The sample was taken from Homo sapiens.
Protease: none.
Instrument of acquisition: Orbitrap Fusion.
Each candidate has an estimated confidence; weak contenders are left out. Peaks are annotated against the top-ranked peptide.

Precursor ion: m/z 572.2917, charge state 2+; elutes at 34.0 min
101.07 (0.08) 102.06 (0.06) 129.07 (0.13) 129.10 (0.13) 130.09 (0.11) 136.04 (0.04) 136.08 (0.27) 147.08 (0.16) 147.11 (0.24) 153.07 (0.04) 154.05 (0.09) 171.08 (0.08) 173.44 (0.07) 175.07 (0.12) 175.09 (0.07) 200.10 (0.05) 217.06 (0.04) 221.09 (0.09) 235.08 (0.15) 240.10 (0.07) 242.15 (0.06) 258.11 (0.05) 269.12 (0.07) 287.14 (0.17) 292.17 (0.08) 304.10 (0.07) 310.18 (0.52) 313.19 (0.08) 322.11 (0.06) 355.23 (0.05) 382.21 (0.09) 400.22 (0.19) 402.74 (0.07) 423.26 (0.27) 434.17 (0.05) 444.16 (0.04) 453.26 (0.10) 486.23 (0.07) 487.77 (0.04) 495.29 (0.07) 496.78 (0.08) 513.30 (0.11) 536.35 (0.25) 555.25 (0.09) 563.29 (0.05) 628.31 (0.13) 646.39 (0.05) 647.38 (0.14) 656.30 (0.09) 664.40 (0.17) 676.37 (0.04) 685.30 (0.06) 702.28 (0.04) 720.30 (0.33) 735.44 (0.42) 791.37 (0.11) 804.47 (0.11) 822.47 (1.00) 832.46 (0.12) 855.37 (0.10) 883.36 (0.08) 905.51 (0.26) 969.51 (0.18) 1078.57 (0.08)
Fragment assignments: 147.11 = y1 +K; 310.18 = y2 +Y; 423.26 = y3 +L; 536.35 = y4 +L; 664.40 = y5 +Q; 735.44 = y6 +A; 822.47 = y7 +S; 969.51 = y8 +M(ox); 175.07 = b2 +SS; 322.11 = b3 +M(ox); 129.10 = y1-H2O; 130.09 = y1-NH3; 292.17 = y2-H2O; 647.38 = y5-NH3; 804.47 = y7-H2O; 402.74 = y7-H2O 2+; 905.51 = y8-CH4SO; 258.11 = b3-CH4SO; 304.10 = b3-H2O; 147.08 = a2; 563.29 = parent-H2O 2+; 200.10 = int AQ; 217.06 = int SM(ox)-H2O; 235.08 = int SM(ox); 242.15 = int QL; 269.12 = int SAQ-H2O; 287.14 = int SAQ; 313.19 = int AQL; 355.23 = int QLL; 400.22 = int SAQL; 434.17 = int M(ox)SAQ; 136.08 = imm Y
Likeliest peptide: SSM(ox)SAQLLYK - confident
Chemical formula: C49H82N12O17S; Theoretical neutral mass: 1142.5642 Da; Intensity explained: 67%; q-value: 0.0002; Protein match: Rabankyrin-5 (ANKFY1, Q9P2R3); Protein positions: 203-212; Measured neutral mass: 1142.569 Da; Stretches of unproven order: none